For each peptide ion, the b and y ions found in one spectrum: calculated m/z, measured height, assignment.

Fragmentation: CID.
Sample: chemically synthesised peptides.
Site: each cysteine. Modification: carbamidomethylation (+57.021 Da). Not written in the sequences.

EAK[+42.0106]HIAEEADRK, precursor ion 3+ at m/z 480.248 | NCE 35
[147.113]=4 [y1]
[152.111]=30 [y2++]
[201.087]=7 [b2]
[245.143]=27 [y4++]
[303.214]=100 [y2]
[309.664]=42 [y5++]
[311.171]=2 [b5++]
[346.690]=5 [b6++]
[371.193]=10 [b3]
[374.185]=11 [y6++]
[409.704]=20 [y7++]
[411.211]=7 [b7++]
[418.241]=26 [y3]
[466.246]=63 [y8++]
[475.733]=12 [b8++]
[489.278]=42 [y4]
[508.251]=2 [b4]
[511.251]=5 [b9++]
[534.775]=70 [y9++]
[568.765]=47 [b10++]
[618.321]=27 [y5]
[619.828]=31 [y10++]
[621.336]=3 [b5]
[646.815]=30 [b11++]
[655.347]=14 [y11++]
[692.373]=3 [b6]
[747.363]=25 [y6]
[818.400]=2 [y7]
[821.415]=5 [b7]
[950.458]=1 [b8]

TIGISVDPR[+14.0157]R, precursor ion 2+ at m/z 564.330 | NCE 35
[175.119]=5 [y1]
[215.139]=3 [b2]
[272.160]=7 [b3]
[328.696]=3 [y5++]
[345.236]=4 [y2]
[372.212]=2 [y6++]
[385.245]=7 [b4]
[428.754]=2 [y7++]
[442.288]=100 [y3]
[457.264]=15 [y8++]
[472.277]=16 [b5]
[477.274]=3 [b9++]
[513.806]=9 [y9++]
[557.315]=5 [y4]
[571.345]=1 [b6]
[656.384]=4 [y5]
[686.372]=37 [b7]
[743.416]=6 [y6]
[783.425]=3 [b8]
[856.500]=1 [y7]
[913.521]=2 [y8]
[953.541]=5 [b9]

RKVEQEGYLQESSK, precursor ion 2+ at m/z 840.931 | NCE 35
[321.177]=24 [y3]
[450.219]=33 [y4]
[513.314]=49 [b4]
[520.748]=2 [y9++]
[578.278]=31 [y5]
[641.373]=14 [b5]
[680.846]=10 [b11++]
[691.362]=49 [y6]
[724.362]=6 [b12++]
[762.881]=8 [y13++]
[767.878]=2 [b13++]
[770.416]=100 [b6]
[827.437]=12 [b7]
[854.425]=6 [y7]
[911.447]=82 [y8]
[990.500]=65 [b8]
[1040.490]=12 [y9]
[1103.584]=88 [b9]
[1168.548]=25 [y10]
[1231.643]=63 [b10]
[1297.591]=10 [y11]
[1360.686]=84 [b11]
[1396.659]=10 [y12]
[1447.718]=22 [b12]
[1534.750]=8 [b13]

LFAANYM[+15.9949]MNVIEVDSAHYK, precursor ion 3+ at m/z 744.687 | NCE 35
[261.160]=9 [b2]
[310.176]=2 [y2]
[332.197]=7 [b3]
[403.234]=3 [b4]
[410.203]=2 [y7++]
[447.235]=1 [y3]
[474.725]=2 [y8++]
[517.277]=2 [b5]
[518.272]=2 [y4]
[531.267]=4 [y9++]
[580.801]=2 [y10++]
[605.304]=5 [y5]
[637.822]=4 [y11++]
[680.340]=3 [b6]
[703.343]=10 [y12++]
[720.331]=6 [y6]
[776.860]=21 [y13++]
[819.400]=4 [y7]
[827.376]=2 [b7]
[858.392]=22 [y14++]
[915.413]=36 [y15++]
[948.442]=9 [y8]
[950.932]=39 [y16++]
[958.416]=4 [b8]
[961.942]=5 [b17++]
[986.451]=100 [y17++]
[1043.474]=2 [b18++]
[1059.985]=6 [y18++]
[1061.526]=8 [y9]
[1072.459]=2 [b9]
[1171.527]=3 [b10]

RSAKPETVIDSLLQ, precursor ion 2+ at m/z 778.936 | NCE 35
[244.140]=3 [b2]
[260.160]=13 [y2]
[315.178]=7 [b3]
[373.245]=3 [y3]
[385.711]=1 [b7++]
[435.246]=3 [b8++]
[443.272]=33 [b4]
[460.277]=6 [y4]
[491.788]=2 [b9++]
[540.325]=9 [b5]
[549.301]=12 [b10++]
[575.304]=4 [y5]
[592.817]=36 [b11++]
[649.359]=88 [b12++]
[657.369]=1 [y12++]
[669.368]=28 [b6]
[688.388]=13 [y6]
[700.885]=2 [y13++]
[705.901]=100 [b13++]
[770.416]=51 [b7]
[869.484]=32 [b8]
[888.504]=5 [y8]
[982.568]=39 [b9]
[1097.595]=48 [b10]
[1114.599]=22 [y10]
[1184.627]=6 [b11]
[1242.694]=2 [y11]
[1297.711]=31 [b12]
[1313.731]=3 [y12]
[1410.795]=23 [b13]

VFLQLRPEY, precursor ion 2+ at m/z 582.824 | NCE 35
[182.081]=3 [y1]
[247.144]=34 [b2]
[360.228]=14 [b3]
[408.177]=81 [y3]
[427.766]=1 [b7++]
[459.756]=36 [y7++]
[488.287]=14 [b4]
[492.287]=14 [b8++]
[533.290]=6 [y8++]
[564.278]=46 [y4]
[601.371]=20 [b5]
[677.362]=42 [y5]
[757.472]=100 [b6]
[805.420]=39 [y6]
[854.525]=2 [b7]
[918.504]=55 [y7]
[983.567]=10 [b8]
[1065.573]=2 [y8]

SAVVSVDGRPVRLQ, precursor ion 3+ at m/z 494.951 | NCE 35
[159.076]=6 [b2]
[258.145]=21 [b3]
[306.695]=2 [y5++]
[357.213]=12 [b4]
[413.256]=14 [y7++]
[436.235]=17 [b9++]
[444.245]=3 [b5]
[470.770]=11 [y8++]
[520.304]=19 [y9++]
[543.314]=1 [b6]
[563.820]=64 [y10++]
[612.383]=9 [y5]
[613.354]=100 [y11++]
[658.341]=2 [b7]
[662.888]=58 [y12++]

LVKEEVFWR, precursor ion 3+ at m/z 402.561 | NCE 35
[175.119]=5 [y1]
[213.160]=18 [b2]
[254.637]=46 [y3++]
[300.174]=5 [b5++]
[304.171]=6 [y4++]
[341.255]=2 [b3]
[349.708]=29 [b6++]
[361.198]=50 [y2]
[423.242]=6 [b7++]
[470.297]=1 [b4]
[497.261]=82 [y7++]
[508.267]=100 [y3]
[546.795]=41 [y8++]
[599.340]=22 [b5]
[607.335]=5 [y4]
[698.408]=22 [b6]
[865.420]=3 [y6]

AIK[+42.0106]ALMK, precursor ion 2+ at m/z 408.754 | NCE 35
[147.113]=4 [y1]
[185.128]=16 [b2]
[278.153]=8 [y2]
[316.694]=7 [y5++]
[355.234]=12 [b3]
[373.236]=8 [y6++]
[391.237]=4 [y3]
[426.271]=4 [b4]
[462.274]=18 [y4]
[539.355]=8 [b5]
[632.380]=100 [y5]
[670.396]=9 [b6]
[745.464]=1 [y6]